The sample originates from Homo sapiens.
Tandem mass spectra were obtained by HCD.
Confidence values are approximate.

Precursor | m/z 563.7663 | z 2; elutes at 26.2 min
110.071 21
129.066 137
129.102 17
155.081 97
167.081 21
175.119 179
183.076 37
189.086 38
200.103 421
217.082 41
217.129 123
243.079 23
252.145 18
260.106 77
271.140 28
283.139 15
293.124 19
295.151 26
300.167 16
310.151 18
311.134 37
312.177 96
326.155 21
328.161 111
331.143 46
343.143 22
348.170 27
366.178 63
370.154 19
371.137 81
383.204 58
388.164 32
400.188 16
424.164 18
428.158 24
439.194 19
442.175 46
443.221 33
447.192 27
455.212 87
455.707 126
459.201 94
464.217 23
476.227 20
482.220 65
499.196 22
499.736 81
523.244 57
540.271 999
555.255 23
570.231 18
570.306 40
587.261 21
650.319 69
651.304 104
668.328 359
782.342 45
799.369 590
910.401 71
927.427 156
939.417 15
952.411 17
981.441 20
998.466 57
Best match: GAAQMQPMHR
Confidence in the match: 99%
Next best: none in contention
Modified residues: none
Chemical formula: C45H75N17O13S2
Explained intensity: 79%
Cleavages seen: 8 of 9
Protein: Transcription factor SOX-2 (SOX2, P48431)
Protein positions: 190-199
Measured neutral mass: 1125.518 Da
Interpreted peaks: 110.07 -> imm H, 129.07 -> b(2), 175.12 -> y(1), 200.10 -> b(3), 260.11 -> internal-QM, 271.14 -> internal-AAQ, 295.15 -> y(2)-NH3, 300.17 -> a(4), 310.15 -> b(4)-H2O, 311.13 -> b(4)-NH3, 312.18 -> y(2), 326.16 -> y(5)-NH3²⁺, 328.16 -> b(4), 331.14 -> internal-AQM, 388.16 -> internal-QMQ, 400.19 -> y(6)²⁺, 442.18 -> b(5)-NH3, 443.22 -> y(3), 455.71 -> y(7)-NH3²⁺, 459.20 -> b(5), 464.22 -> y(7)²⁺, 499.74 -> y(8)²⁺, 523.24 -> y(4)-NH3, 540.27 -> y(4), 555.26 -> p-NH3²⁺, 570.23 -> b(6)-NH3, 587.26 -> b(6), 651.30 -> y(5)-NH3, 668.33 -> y(5), 782.34 -> y(6)-NH3, 799.37 -> y(6), 910.40 -> y(7)-NH3, 927.43 -> y(7), 952.41 -> b(9), 981.44 -> y(8)-NH3, 998.47 -> y(8)